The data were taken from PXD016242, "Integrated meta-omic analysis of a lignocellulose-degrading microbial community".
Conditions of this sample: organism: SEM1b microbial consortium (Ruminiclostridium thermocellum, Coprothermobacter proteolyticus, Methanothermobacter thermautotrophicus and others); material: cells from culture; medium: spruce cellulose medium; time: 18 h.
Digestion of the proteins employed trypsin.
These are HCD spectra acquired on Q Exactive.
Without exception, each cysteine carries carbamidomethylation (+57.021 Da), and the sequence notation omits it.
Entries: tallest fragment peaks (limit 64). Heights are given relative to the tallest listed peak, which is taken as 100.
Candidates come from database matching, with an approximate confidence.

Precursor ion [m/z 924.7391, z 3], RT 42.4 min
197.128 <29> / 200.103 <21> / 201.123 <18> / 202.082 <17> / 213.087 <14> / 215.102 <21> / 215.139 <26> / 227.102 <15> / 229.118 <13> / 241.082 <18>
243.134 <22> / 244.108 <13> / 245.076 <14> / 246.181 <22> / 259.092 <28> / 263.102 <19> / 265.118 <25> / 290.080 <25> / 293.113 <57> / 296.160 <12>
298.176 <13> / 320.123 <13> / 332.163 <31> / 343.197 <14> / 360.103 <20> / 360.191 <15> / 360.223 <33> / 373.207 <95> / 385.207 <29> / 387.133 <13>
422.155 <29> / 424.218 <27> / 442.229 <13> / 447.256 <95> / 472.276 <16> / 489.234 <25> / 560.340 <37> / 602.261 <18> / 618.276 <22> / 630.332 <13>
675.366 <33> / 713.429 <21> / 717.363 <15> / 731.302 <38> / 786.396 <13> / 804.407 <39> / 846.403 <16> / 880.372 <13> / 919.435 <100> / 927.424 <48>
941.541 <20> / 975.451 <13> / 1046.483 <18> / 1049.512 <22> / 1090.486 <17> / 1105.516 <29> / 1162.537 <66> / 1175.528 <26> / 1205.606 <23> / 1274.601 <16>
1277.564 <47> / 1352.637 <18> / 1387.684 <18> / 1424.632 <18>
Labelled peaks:
* 919.435 = y8
* 447.256 = y4
* 1162.537 = y10
* 293.113 = internal-YE
* 927.424 = b8
* 1277.564 = y11
* 804.407 = y7
* 731.302 = b6
* 560.340 = y5
* 675.366 = y6
* 360.223 = y3
* 1105.516 = y9
* 197.128 = internal-PV
* 422.155 = internal-YEE
* 259.092 = internal-EE
* 424.218 = b4-H2O
* 215.139 = a2
* 290.080 = internal-CE
* 265.118 = internal-YE-CO
* 489.234 = internal-EPVY
* 618.276 = internal-PVYEE
* 246.181 = y2
* 243.134 = b2
* 200.103 = internal-AQ
* 360.103 = internal-DED
* 263.102 = internal-FD
* 1424.632 = y12
* 241.082 = internal-EE-H2O
* 201.123 = internal-IS
* 602.261 = b5
* 202.082 = internal-SN
* 1090.486 = b9
* 227.102 = internal-EP
* 360.191 = internal-PVY
* 343.197 = y3-NH3
* 245.076 = internal-DE
* 786.396 = y7-H2O
* 320.123 = internal-FDG
* 387.133 = internal-CEP
* 229.118 = internal-DI
* 442.229 = b4
* 244.108 = internal-GW
* 296.160 = b3-H2O
Call: ELAQCEPVYEEFDGWDEDISNVK
Chance of being right: 99%
Other possibilities: none close
Modifications: only the fixed ones
Mass error: +1.7 ppm
Share of listed intensity explained: 72%
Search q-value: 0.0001
Organism: Acetivibrio thermocellus
Measured neutral mass: 2771.195 Da
Order not fixed by the main ion series: E1-L2, A3-Q4, P7-V8, V22-K23